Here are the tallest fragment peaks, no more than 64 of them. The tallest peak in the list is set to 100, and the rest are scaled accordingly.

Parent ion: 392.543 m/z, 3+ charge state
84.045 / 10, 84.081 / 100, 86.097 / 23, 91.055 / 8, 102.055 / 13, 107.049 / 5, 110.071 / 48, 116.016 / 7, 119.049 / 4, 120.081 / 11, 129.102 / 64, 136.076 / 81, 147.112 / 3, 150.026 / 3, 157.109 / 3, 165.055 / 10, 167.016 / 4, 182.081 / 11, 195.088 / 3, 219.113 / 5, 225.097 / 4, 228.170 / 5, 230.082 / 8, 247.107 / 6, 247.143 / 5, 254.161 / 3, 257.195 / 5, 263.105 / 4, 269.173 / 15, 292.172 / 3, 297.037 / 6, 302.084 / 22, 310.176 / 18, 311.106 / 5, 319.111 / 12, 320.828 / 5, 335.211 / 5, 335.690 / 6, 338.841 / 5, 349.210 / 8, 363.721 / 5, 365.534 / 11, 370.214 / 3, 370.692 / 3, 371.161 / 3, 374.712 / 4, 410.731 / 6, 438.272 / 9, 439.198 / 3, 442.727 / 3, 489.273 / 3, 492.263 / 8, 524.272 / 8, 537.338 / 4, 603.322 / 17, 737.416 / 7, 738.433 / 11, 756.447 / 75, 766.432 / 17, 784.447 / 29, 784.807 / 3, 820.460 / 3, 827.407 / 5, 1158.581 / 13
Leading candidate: KYM[Oxidation]AEVKKY [99%]
Modified residues: oxidation on M3
Elemental formula: C54H86N12O15S
Share of listed intensity explained: 37%
Bond coverage: 7 of 8
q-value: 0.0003
Taxon: Homo sapiens
Observed mass: 1174.607 Da
Residues whose order the peaks leave open: A4-E5
Marked peaks:
m/z 84.05: imm. E-H2O
m/z 84.08: imm. K-NH3
m/z 102.06: imm. E
m/z 136.08: imm. Y
m/z 182.08: y1
m/z 247.11: b4-NH3++
m/z 269.17: y4++
m/z 310.18: y2
m/z 410.73: y7-CH4SO++
m/z 438.27: y3
m/z 439.20: b3
m/z 442.73: y7++
m/z 492.26: y8-CH4SO++
m/z 524.27: y8++
m/z 537.34: y4
m/z 737.42: y6
m/z 820.46: y7-CH4SO

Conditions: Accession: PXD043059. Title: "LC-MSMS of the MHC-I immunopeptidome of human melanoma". Organism: Homo sapiens. Sample details: extract: MHC class I immunoprecipitated peptides. Peptides analyzed as is, no protease digest. Tandem mass spectra were obtained on orbitrap.